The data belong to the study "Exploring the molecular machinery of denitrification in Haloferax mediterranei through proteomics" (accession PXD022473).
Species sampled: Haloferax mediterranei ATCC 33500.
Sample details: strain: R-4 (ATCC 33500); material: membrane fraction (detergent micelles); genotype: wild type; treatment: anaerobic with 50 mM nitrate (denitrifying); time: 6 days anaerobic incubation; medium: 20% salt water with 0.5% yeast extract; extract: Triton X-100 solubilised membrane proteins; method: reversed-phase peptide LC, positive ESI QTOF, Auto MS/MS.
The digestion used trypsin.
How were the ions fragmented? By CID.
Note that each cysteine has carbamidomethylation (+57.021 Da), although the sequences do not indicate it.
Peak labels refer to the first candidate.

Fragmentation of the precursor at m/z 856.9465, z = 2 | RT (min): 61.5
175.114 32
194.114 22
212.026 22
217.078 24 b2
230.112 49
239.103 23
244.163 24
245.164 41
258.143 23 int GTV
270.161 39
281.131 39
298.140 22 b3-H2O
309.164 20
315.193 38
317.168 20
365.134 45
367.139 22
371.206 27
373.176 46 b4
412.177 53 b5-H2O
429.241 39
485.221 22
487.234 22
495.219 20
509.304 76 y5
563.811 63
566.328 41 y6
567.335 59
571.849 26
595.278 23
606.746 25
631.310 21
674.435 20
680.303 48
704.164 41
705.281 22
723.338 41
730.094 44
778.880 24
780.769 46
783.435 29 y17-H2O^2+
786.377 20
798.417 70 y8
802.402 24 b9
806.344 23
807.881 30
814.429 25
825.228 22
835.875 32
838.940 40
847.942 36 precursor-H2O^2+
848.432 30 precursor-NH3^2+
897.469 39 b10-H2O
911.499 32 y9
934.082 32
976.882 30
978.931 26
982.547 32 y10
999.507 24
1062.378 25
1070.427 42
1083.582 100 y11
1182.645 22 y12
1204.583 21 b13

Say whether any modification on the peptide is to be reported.
Negative.

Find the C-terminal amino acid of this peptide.
Lysine, written K.

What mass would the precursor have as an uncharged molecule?
Take the m/z, subtract 1.00728, multiply what remains by 2, and you get 1711.878 Da.

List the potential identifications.
* ESVGGTVTAITMGPPPAK: confident, 99%

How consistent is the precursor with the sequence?
Computed m/z 856.9480, giving -1.8 ppm error.

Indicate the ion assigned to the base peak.
m/z 1083.582 = y11; the last 11 residues (TAITMGPPPAK), charge 1+.